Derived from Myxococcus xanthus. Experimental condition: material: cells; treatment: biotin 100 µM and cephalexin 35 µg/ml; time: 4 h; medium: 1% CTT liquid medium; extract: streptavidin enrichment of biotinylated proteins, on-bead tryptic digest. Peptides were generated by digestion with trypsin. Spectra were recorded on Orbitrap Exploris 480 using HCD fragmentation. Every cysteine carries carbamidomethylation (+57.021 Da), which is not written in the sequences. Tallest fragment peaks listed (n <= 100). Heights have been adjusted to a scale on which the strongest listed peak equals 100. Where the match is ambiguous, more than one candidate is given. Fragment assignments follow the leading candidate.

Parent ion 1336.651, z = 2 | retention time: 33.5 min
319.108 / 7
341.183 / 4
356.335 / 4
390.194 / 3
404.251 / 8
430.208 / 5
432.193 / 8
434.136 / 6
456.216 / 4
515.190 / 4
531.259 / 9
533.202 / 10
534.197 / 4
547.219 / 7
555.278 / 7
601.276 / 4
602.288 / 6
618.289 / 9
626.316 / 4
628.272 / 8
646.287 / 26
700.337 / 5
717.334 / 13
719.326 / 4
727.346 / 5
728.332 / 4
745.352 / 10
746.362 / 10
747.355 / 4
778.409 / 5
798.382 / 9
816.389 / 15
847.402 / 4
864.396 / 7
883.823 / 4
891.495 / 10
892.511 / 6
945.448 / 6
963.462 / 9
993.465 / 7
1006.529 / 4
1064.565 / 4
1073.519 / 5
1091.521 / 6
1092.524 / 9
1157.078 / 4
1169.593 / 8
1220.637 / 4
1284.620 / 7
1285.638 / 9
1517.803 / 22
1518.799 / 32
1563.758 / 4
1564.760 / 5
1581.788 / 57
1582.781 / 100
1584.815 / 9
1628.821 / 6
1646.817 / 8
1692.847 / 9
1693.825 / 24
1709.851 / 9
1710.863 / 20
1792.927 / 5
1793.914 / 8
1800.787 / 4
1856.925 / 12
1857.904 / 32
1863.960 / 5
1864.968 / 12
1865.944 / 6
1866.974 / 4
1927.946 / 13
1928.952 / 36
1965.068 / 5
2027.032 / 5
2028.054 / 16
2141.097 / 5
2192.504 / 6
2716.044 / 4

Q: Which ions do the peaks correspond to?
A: 404.251 y(4), 778.409 y(7), 891.495 y(8), 1006.529 y(9), 1169.593 y(10), 1284.620 y(11), 1581.788 y(14), 1709.851 y(15), 1856.925 y(16), 1927.946 y(17), 2027.032 y(18), 533.202 b(5), 646.287 b(6), 745.352 b(7), 816.389 b(8), 963.462 b(9), 1091.521 b(10), 1563.758 y(14)-H2O, 1564.760 y(14)-NH3, 1692.847 y(15)-NH3, 1863.960 y(17)-CH4SO, 515.190 b(5)-H2O, 628.272 b(6)-H2O, 727.346 b(7)-H2O, 798.382 b(8)-H2O, 945.448 b(9)-H2O, 1073.519 b(10)-H2O, 618.289 a(6), 319.108 int(TGC), 432.193 int(TGCI), 434.136 int(DTGC), 1582.781 y(14) iso1

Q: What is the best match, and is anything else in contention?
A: VDTGCIVAFQPTVDYDIQM(ox)VSGIK
P(correct): 99%